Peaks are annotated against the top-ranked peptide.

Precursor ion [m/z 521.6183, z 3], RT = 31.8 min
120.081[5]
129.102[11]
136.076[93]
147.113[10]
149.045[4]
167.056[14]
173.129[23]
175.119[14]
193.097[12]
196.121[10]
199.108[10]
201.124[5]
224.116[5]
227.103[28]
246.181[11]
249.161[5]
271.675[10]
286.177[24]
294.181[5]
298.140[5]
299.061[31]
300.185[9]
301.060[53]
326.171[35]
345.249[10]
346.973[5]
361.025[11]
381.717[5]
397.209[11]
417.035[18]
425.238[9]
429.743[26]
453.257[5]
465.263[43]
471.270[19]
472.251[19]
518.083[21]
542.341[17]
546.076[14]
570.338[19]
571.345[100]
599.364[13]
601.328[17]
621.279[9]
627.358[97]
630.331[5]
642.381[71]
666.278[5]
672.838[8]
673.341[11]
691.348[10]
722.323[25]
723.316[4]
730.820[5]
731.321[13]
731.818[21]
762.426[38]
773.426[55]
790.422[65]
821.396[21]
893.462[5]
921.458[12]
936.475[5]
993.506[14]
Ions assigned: y1 at 147.113, y2 at 246.181, y3 at 345.249, y3++ at 173.129, y5 at 571.345, y5++ at 286.177, y6 at 642.381, y7 at 773.426, y8 at 936.475, y9 at 993.506, b5 at 471.270, b6 at 570.338, b7 at 627.358, b8 at 790.422, b9 at 921.458, y1-H2O at 129.102, b2-H2O at 196.121, b5-H2O at 453.257, a6 at 542.341, a7 at 599.364, a8 at 762.426, a9 at 893.462, int(PE-CO) at 199.108, int(TV) at 201.124, int(PE) at 227.103, int(APE) at 298.140, int(PEV) at 326.171, int(APEV) at 397.209, int(PEVV) at 425.238, Y immonium at 136.076
Leading candidate: GRVGTVGYMAPEVVK
Certainty: very high
Modified residues: none
Formula: C69H115N19O20S
Monoisotopic mass: 1561.8286 Da
Precursor error: +2.8 ppm
Share of listed intensity explained: 63%
Protein's organism: Homo sapiens

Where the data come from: The sample was sourced from Homo sapiens. The proteins had been digested by trypsin. The spectra were recorded with HCD fragmentation.